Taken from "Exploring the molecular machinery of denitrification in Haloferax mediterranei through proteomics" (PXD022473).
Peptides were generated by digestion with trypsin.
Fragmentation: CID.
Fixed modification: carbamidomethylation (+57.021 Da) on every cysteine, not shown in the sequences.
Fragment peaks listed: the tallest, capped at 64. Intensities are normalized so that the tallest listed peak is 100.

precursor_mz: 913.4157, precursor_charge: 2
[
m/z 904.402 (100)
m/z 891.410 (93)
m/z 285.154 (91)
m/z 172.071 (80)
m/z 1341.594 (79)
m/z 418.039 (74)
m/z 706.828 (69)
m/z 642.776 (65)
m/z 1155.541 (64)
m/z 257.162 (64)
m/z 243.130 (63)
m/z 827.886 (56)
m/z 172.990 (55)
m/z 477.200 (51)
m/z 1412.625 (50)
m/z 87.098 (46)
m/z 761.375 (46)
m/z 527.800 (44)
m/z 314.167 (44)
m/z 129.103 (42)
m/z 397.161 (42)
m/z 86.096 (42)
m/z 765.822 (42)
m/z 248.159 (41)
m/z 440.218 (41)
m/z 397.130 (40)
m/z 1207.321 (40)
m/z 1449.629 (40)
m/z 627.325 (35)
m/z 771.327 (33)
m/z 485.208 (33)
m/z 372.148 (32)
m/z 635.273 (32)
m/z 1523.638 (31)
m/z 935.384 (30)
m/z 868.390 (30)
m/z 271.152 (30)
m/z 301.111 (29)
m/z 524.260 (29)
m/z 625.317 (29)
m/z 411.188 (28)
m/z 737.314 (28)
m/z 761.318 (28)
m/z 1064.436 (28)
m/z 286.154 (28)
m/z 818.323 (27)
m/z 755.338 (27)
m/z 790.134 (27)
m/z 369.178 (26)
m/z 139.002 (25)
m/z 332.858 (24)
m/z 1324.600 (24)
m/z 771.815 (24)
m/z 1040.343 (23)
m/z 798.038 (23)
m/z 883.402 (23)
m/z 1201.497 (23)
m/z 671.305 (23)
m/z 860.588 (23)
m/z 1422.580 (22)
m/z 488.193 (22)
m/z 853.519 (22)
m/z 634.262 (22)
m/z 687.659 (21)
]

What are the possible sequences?
GNLEAGETYEHTFETK 0.99

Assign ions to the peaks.
y2 = 248.159 | y5 = 625.317 | y7 = 891.410 | y9 = 1155.541 | y11 = 1341.594 | y12 = 1412.625 | y12++ = 706.828 | y13++ = 771.327 | y14++ = 827.886 | b2 = 172.071 | b3 = 285.154 | b7 = 671.305 | b10 = 1064.436 | b11 = 1201.497 | b13 = 1449.629 | y1-H2O = 129.103 | y13-H2O = 1523.638 | b12-H2O++ = 642.776 | a3 = 257.162 | prec-H2O++ = 904.402 | int(LEA) = 314.167 | immonium L/I = 86.096

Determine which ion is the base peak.
The peak at m/z 904.402 belongs to prec-H2O++, i.e. the whole peptide after loss of water.

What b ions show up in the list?
b2, b3, b7, b10, b11 and b13.

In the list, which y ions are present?
y2, y5, y7, y9, y11, y12, y13 and y14.